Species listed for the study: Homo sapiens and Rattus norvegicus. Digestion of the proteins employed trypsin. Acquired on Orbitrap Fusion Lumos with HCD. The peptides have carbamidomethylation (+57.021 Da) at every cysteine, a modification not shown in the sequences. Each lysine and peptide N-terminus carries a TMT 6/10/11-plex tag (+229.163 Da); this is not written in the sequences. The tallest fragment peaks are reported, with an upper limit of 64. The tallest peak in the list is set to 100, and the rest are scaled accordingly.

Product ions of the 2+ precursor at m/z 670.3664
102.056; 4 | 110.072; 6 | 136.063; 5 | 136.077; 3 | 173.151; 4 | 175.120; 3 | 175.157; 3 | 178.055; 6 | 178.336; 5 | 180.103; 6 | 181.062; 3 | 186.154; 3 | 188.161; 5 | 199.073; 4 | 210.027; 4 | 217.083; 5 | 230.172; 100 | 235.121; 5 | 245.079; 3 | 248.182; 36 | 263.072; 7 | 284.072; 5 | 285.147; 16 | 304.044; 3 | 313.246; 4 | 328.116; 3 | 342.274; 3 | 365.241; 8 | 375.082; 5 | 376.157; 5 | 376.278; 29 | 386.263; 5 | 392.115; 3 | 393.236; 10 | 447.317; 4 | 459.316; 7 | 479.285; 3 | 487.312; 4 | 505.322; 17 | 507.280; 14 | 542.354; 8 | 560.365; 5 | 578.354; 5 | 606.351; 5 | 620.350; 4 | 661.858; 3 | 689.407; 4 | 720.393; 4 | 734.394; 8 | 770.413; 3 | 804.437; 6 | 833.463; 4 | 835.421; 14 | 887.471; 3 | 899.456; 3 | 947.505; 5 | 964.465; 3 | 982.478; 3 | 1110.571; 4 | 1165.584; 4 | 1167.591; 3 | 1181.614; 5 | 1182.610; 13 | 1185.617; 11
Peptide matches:
* YNVNDEK (prob. 99%)
Explained intensity: 49%
Residues whose order the peaks leave open: none
Ion assignments:
102.056; 4 (E immonium) | 110.072; 6 (?) | 136.063; 5 (?) | 136.077; 3 (Y immonium) | 173.151; 4 (?) | 175.120; 3 (?) | 175.157; 3 (?) | 178.055; 6 (?) | 178.336; 5 (?) | 180.103; 6 (?) | 181.062; 3 (?) | 186.154; 3 (?) | 188.161; 5 (?) | 199.073; 4 (?) | 210.027; 4 (?) | 217.083; 5 (?) | 230.172; 100 (intact tag) | 235.121; 5 (?) | 245.079; 3 (?) | 248.182; 36 (?) | 263.072; 7 (?) | 284.072; 5 (?) | 285.147; 16 (?) | 304.044; 3 (?) | 313.246; 4 (?) | 328.116; 3 (?) | 342.274; 3 (?) | 365.241; 8 (a1) | 375.082; 5 (?) | 376.157; 5 (?) | 376.278; 29 (y1) | 386.263; 5 (?) | 392.115; 3 (?) | 393.236; 10 (b1) | 447.317; 4 (?) | 459.316; 7 (?) | 479.285; 3 (a2) | 487.312; 4 (y2-H2O) | 505.322; 17 (y2) | 507.280; 14 (b2) | 542.354; 8 (?) | 560.365; 5 (?) | 578.354; 5 (a3) | 606.351; 5 (b3) | 620.350; 4 (y3) | 661.858; 3 (p-NH3++) | 689.407; 4 (?) | 720.393; 4 (b4) | 734.394; 8 (y4) | 770.413; 3 (?) | 804.437; 6 (?) | 833.463; 4 (y5) | 835.421; 14 (b5) | 887.471; 3 (?) | 899.456; 3 (?) | 947.505; 5 (y6) | 964.465; 3 (b6) | 982.478; 3 (?) | 1110.571; 4 (?) | 1165.584; 4 (?) | 1167.591; 3 (?) | 1181.614; 5 (?) | 1182.610; 13 (?) | 1185.617; 11 (?)